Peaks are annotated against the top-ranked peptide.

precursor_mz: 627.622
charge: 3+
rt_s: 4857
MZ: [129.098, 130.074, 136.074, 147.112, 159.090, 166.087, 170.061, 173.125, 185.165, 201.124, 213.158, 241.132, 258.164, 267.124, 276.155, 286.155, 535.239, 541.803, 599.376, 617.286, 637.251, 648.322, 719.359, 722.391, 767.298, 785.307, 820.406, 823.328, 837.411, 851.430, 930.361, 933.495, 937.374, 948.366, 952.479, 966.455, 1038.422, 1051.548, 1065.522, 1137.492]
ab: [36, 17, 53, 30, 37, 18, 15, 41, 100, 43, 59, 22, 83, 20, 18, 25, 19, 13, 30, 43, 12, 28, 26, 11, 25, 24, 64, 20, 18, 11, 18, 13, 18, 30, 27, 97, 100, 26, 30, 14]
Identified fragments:
| m/z | ion |
|---|---|
| 147.112 | y1 +K |
| 535.239 | y5 |
| 648.322 | y6 +L |
| 719.359 | y7 +A |
| 820.406 | y8 +T |
| 933.495 | y9 +I |
| 785.307 | b8 |
| 948.366 | b9 +Y |
| 767.298 | b8-H2O |
| 930.361 | b9-H2O |
| 136.074 | imm. Y |
Interpretation: EHGGSTESYITALDTDGK - 90%
Molecular formula: C78H121N21O33
Calculated monoisotopic mass: 1879.8436 Da
Explained intensity: 25%
Cleavages seen: 7 of 17
Precursor neutral mass: 1879.844 Da

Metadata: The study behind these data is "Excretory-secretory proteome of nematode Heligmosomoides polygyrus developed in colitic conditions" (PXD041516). Organism(s): Heligmosomoides polygyrus bakeri. Sample details: material: excretory-secretory products; time: L4 stage (6 days post infection). Digested with trypsin. Which instrument? LTQ Orbitrap Elite.